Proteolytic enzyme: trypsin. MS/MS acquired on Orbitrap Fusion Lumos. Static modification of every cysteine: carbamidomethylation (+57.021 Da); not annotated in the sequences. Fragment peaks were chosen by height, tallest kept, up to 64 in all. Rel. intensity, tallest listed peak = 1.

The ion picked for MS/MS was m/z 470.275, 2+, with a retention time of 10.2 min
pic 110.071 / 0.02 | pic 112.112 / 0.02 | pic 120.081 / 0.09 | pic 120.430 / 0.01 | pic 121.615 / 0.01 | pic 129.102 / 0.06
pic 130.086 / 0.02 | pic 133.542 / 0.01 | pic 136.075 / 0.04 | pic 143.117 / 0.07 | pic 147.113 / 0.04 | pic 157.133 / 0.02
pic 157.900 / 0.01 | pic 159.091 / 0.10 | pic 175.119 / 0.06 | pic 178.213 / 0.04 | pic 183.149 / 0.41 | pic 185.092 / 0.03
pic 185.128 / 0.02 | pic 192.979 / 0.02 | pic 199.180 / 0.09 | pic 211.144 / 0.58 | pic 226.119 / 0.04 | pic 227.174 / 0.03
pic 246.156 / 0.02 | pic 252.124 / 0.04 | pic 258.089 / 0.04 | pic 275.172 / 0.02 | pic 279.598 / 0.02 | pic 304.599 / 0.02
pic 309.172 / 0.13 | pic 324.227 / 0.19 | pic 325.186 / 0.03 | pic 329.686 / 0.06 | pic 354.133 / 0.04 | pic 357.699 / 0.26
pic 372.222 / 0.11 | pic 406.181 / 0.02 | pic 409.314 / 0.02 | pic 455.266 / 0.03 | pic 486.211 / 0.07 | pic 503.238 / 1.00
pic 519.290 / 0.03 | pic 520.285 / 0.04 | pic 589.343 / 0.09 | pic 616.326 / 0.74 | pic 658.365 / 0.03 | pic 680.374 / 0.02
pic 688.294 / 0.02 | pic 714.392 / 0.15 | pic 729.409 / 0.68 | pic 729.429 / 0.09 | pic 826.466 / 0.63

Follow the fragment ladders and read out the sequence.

At charge 2+, a precursor m/z of 470.275 gives a neutral mass of 938.535 Da.

y series, C-terminal end first, starting from the mass of water plus a proton (19.018):
y1 175.119: +156.101 = R
y2 246.156: +71.037 = A
y3 406.181: +160.025 = C(+57.02)
y4 503.238: +97.057 = P
y5 616.326: +113.088 = L/I
y6 729.409: +113.083 = L/I
y7 826.466: +97.057 = P
MH+ minus the last y ion: 113.08 = L/I

b ladder from the N-terminus, baseline proton = 1.007:
b2 211.144: +210.137 = tentatively L/I + P, order unknown
b3 324.227: +113.083 = L/I

Peptide matched to the spectrum: LPLLPCAR, computed mass 938.537 Da. The steps do not tell L from I, so the letters chosen there are not shown by the ladders.

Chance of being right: 99%
Annotation:
y4+: 503.238
y5+: 616.326
y6+: 729.409
y7+: 826.466
b2+: 211.144
a2+: 183.149
b3+: 324.227
int LL-CO: 199.180
y4-NH3+: 486.211
y1+: 175.119
y4++: 252.124
int PC: 258.089
int LL: 227.174
y3+: 406.181
y2+: 246.156